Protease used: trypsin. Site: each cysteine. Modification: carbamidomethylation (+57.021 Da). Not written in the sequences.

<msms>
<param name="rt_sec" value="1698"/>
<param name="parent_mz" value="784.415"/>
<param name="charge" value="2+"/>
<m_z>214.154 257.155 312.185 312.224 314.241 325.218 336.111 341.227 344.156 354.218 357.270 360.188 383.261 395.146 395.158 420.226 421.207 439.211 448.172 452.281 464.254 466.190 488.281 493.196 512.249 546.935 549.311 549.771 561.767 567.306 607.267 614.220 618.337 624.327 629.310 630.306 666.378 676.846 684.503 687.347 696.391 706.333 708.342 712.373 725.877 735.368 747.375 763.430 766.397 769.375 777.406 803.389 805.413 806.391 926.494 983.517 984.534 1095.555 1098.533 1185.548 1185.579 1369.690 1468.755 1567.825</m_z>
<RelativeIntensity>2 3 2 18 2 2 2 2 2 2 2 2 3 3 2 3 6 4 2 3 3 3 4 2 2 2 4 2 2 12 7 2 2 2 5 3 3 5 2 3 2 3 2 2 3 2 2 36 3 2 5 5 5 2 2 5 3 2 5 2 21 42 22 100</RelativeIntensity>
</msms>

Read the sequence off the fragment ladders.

The precursor at m/z 784.415, charge 2+, has a neutral mass of 1566.815 Da.

Beginning at water plus a proton (19.018), read the y ions from the C-terminus:
y? 439.211: +420.193 = a gap, left open
y? 567.306: +128.095 = K
y? 666.378: +99.072 = V
y? 763.430: +97.052 = P
y? 926.494: +163.064 = Y
y? 983.517: +57.023 = G
y? 1098.533: +115.016 = D
y? 1185.579: +87.046 = S
y? 1369.690: +184.111 = perhaps A + L/I (order unknown)
y? 1468.755: +99.065 = V
Difference between MH+ and the last y ion: 99.07 = V

b series, read from the N-terminus, beginning at a proton (1.007):
b? 312.224: +311.217 = a gap, left open
b? 383.261: +71.037 = A
b? 805.413: +422.152 = a gap, left open

Given the precursor mass, the b ion at 312.224 and the y ion at 1369.690 break bonds that are 113.08 apart: L/I

From these steps alone: VVLASDGYPVK<gap 420.193>. I and L are not distinguished.

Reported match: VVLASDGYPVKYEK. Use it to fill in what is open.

The gap of 420.193 is YEK, calculated 420.201.
The peptide's calculated mass is 1566.829 Da.

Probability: 99%
Labelled peaks:
* 1567.825 = p
* 1369.690 = y12
* 763.430 = y6
* 1468.755 = y13
* 1185.579 = y10
* 312.224 = b3
* 567.306 = y4
* 421.207 = y3-H2O
* 676.846 = y12-NH3²⁺
* 805.413 = b8
* 1098.533 = y9
* 777.406 = a8
* 983.517 = y8
* 439.211 = y3
* 488.281 = YPVK internal
* 549.311 = y4-H2O
* 383.261 = b4
* 666.378 = y5
* 452.281 = b5-H2O
* 725.877 = y13-H2O²⁺
* 325.218 = PVK internal
* 624.327 = b7-H2O
* 360.188 = YPV internal
* 926.494 = y7
* 549.771 = y9²⁺